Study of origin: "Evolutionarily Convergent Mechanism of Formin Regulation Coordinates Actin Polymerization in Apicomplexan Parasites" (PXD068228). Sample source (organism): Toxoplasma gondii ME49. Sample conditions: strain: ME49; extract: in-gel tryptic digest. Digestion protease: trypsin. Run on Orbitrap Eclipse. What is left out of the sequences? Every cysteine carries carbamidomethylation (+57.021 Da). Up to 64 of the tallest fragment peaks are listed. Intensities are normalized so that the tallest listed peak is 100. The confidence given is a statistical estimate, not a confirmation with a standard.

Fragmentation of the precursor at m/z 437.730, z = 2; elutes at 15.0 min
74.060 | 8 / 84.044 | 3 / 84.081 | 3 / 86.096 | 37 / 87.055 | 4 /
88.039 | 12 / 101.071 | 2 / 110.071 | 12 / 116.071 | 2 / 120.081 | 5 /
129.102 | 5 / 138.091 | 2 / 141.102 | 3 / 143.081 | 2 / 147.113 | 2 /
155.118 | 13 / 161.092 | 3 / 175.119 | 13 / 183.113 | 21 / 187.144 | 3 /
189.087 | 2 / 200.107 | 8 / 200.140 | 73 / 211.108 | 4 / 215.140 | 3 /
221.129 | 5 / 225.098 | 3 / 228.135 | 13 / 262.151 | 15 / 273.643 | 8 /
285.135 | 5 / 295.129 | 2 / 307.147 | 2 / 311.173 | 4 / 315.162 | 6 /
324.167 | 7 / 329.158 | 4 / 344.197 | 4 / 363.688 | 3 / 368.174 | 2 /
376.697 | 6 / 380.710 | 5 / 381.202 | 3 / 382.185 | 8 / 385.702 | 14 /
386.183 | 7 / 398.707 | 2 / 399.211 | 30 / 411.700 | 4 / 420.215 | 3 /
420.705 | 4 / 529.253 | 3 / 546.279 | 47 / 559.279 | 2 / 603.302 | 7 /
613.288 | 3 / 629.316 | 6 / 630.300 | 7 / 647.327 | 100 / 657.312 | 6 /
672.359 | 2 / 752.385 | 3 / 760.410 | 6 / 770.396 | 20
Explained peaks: 74.060 (imm T); 86.096 (imm L/I); 87.055 (a(1)); 110.071 (imm H); 120.081 (imm F); 175.119 (y(1)); 187.144 (int. LT-28); 200.140 (a(2)); 211.108 (b(2)-17); 215.140 (int. LT); 225.098 (int. HS); 228.135 (b(2)); 262.151 (y(2)); 273.643 (y(4)(2+)); 285.135 (int. FH); 311.173 (b(3)-18); 315.162 (y(5)-18(2+)); 324.167 (y(5)(2+)); 368.174 (int. TFH-18); 380.710 (y(6)(2+)); 381.202 (y(3)-18); 382.185 (y(3)-17); 386.183 (int. TFH); 399.211 (y(3)); 529.253 (y(4)-17); 546.279 (y(4)); 629.316 (y(5)-18); 630.300 (y(5)-17); 647.327 (y(5)); 760.410 (y(6))
Rank 1: NLTFHSR, firm, 99%
Formula: C38H59N13O11; Bond coverage: 6 of 6; Species: Toxoplasma gondii; Precursor neutral mass: 873.445 Da; Order not fixed by the main ion series: none